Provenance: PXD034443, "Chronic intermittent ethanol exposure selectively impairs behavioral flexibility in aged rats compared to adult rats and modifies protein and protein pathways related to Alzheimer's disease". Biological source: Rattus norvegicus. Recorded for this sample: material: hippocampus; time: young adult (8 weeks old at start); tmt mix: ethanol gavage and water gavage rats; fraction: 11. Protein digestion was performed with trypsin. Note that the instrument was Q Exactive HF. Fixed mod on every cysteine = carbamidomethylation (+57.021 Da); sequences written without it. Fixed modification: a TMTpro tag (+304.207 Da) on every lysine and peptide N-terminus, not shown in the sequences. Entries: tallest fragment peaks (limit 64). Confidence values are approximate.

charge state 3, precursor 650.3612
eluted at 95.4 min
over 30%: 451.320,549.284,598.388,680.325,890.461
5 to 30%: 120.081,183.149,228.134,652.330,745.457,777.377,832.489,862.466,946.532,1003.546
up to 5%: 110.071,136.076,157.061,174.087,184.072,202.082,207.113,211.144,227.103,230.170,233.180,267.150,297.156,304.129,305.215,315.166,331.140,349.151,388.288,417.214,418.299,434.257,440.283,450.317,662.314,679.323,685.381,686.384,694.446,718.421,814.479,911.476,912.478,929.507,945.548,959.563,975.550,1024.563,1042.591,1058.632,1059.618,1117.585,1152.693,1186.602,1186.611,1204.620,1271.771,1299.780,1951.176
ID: EDMPIINSFFK - near certain
Chemical formula: C78[13C]14H143N15[15N]4O24S
Monoisotopic mass: 1948.0625 Da
Precursor error: -0.4 ppm
Backbone bonds with an ion: 10 of 10
Measured neutral mass: 1948.062 Da
Residues the ladder does not order: none
Annotation: 680.325 -> b(3); 890.461 -> b(5); 598.388 -> y(2); 549.284 -> b(2); 451.320 -> y(1); 777.377 -> b(4); 120.081 -> Imm-F; 862.466 -> a(5); 745.457 -> y(3); 832.489 -> y(4); 1003.546 -> b(6); 946.532 -> y(5); 183.149 -> int. PI-CO; 652.330 -> a(3); 228.134 -> int. IN; 305.215 -> whole tag; 297.156 -> int. INS-H2O; 202.082 -> int. NS; 929.507 -> y(5)-NH3; 211.144 -> int. PI; 434.257 -> b(1); 1186.611 -> b(8)-H2O; 184.072 -> int. NS-H2O; 1204.620 -> b(8); 1059.618 -> y(6); 315.166 -> int. INS; 174.087 -> int. NS-CO; 1042.591 -> y(6)-NH3; 975.550 -> a(6); 662.314 -> b(3)-H2O; 349.151 -> int. NSF; 1117.585 -> b(7); 331.140 -> int. NSF-H2O; 814.479 -> y(4)-H2O